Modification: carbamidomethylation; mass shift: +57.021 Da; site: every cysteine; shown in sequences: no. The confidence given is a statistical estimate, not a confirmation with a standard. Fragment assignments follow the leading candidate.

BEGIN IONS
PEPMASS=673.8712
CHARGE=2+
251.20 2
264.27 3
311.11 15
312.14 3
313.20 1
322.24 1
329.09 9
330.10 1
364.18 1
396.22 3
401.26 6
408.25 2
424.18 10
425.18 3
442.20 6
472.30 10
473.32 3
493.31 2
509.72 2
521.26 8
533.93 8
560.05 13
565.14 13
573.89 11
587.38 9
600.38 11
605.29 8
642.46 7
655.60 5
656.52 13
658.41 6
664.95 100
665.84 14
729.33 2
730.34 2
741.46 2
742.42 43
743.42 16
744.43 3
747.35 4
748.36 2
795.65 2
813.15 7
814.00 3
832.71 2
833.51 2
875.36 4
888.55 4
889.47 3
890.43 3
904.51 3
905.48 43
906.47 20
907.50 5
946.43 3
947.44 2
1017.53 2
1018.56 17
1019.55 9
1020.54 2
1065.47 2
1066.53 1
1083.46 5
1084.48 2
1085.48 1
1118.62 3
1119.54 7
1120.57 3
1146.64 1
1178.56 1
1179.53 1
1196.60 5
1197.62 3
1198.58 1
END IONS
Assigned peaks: 264.27 [y2 +LK[+4.0251]], 401.26 [y3 +H], 472.30 [y4 +A], 600.38 [y5 +Q], 742.42 [y7 +AA], 905.48 [y8 +Y], 1018.56 [y9 +L], 573.89 [y10^2 +Q], 329.09 [b3 +EAQ], 442.20 [b4 +L], 605.29 [b5 +Y], 747.35 [b7 +AA], 875.36 [b8 +Q], 946.43 [b9 +A], 1083.46 [b10 +H], 1196.60 [b11 +L], 888.55 [y8-NH3], 311.11 [b3-H2O], 424.18 [b4-H2O], 587.38 [b5-H2O], 658.41 [b6-H2O], 664.95 [parent-H2O^2], 473.32 [y4 isotope], 743.42 [y7 isotope], 748.36 [b7 isotope], 906.47 [y8 isotope], 947.44 [b9 isotope], 1019.55 [y9 isotope], 1084.48 [b10 isotope], 1197.62 [b11 isotope]
Peptide matches:
#1 EAQLYAAQAHLK[+4.0251] - 99%
Modifications: a SILAC label on K12 | Formula: C60H91[2H]4N17O18 | Calculated monoisotopic mass: 1345.7292 Da | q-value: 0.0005 | Protein: Nuclear autoantigenic sperm protein (NASP, P49321) | Neutral mass: 1345.728 Da

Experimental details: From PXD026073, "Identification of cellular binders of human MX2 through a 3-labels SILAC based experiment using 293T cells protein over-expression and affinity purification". Sample from Homo sapiens. SILAC-labelled 293T cells transfected with tagged constructs; streptavidin affinity purification; pooled samples on SDS-PAGE, in-gel trypsin digestion; nanoLC C18 reversed phase, Orbitrap Velos Pro, data-dependent Top20 CID. The protease used was trypsin. Analysis was carried out on LTQ Orbitrap Velos. Fragment tolerance: 0.5 m/z.